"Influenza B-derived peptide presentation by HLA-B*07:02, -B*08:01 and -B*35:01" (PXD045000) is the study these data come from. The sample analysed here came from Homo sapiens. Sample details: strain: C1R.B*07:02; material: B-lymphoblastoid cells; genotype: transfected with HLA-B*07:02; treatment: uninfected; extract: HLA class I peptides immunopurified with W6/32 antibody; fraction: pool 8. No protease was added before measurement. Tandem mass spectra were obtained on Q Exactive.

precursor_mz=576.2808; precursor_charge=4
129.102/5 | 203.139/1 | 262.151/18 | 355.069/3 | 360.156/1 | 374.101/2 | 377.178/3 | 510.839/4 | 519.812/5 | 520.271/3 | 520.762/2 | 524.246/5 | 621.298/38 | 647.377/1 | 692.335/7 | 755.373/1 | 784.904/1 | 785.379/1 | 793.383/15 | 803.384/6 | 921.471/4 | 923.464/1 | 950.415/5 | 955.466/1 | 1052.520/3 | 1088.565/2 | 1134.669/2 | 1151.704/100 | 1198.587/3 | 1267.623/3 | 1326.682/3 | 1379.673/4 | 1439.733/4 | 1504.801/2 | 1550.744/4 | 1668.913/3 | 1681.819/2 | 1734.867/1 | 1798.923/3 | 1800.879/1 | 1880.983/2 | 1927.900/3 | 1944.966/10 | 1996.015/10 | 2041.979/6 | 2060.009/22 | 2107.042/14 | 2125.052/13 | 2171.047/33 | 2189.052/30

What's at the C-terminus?
Arginine (R).

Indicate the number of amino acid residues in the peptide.
It contains 19 residues.

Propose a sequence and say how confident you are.
[Acetyl]-AEDM[Oxidation]ETKIKNYKTAPFDSR - 98%

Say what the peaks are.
{"262.151": "y2 +SR", "377.178": "y3 +D", "524.246": "y4 +F", "621.298": "y5 +P", "692.335": "y6 +A", "793.383": "y7 +T", "921.471": "y8 +K", "1198.587": "y10 +NY", "1326.682": "y11 +K", "1668.913": "y14 +TKI", "2060.009": "y17 +DM[Oxidation]E", "2189.052": "y18 +E", "755.373": "b12^2", "1681.819": "b14 +TA", "1880.983": "y16-CH4SO", "1996.015": "y17-CH4SO", "2125.052": "y18-CH4SO", "2171.047": "y18-H2O", "360.156": "PFD internal"}

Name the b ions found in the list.
b12 and b14.